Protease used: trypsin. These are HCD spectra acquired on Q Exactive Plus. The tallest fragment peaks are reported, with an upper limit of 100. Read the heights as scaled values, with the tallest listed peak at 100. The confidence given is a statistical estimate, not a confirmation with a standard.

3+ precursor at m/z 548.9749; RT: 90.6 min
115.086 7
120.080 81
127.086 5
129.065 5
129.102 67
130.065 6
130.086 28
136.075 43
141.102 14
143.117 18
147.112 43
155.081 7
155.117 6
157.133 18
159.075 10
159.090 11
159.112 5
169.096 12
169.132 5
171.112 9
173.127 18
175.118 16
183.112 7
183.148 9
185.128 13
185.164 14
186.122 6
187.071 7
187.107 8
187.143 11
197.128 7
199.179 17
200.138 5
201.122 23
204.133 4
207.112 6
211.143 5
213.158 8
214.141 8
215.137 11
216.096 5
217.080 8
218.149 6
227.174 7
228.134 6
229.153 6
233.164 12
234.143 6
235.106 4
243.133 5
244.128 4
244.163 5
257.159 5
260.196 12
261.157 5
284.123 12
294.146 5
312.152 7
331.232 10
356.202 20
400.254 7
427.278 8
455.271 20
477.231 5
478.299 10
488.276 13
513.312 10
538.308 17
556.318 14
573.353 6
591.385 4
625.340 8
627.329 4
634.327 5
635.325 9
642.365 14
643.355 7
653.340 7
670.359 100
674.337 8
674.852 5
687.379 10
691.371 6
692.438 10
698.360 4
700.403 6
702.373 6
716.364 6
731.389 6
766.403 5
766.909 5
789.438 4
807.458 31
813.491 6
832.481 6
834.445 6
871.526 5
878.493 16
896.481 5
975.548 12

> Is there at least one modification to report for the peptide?
Modified: yes (deamidation on N9).

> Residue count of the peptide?
Number of residues: 15.

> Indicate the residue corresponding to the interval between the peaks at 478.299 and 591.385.
The match is leucine or isoleucine (L/I): gap 113.086, residue mass 113.084.

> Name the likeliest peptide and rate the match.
{"RQAVTNPAN[Deamidated]TLFAIK": 0.99}

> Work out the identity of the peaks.
m/z 147.112: y1+
m/z 260.196: y2+
m/z 331.232: y3+
m/z 478.299: y4+
m/z 591.385: y5+
m/z 692.438: y6+
m/z 807.458: y7+
m/z 878.493: y8+
m/z 975.548: y9+
m/z 488.276: y9++
m/z 356.202: b3+
m/z 455.271: b4+
m/z 556.318: b5+
m/z 670.359: b6+
m/z 129.102: y1-H2O+
m/z 130.086: y1-NH3+
m/z 538.308: b5-H2O+
m/z 653.340: b6-NH3+
m/z 427.278: a4+
m/z 642.365: a6+
m/z 284.123: internal PAN[Deamidated]
m/z 477.231: internal N[Deamidated]TLF
m/z 120.080: F immonium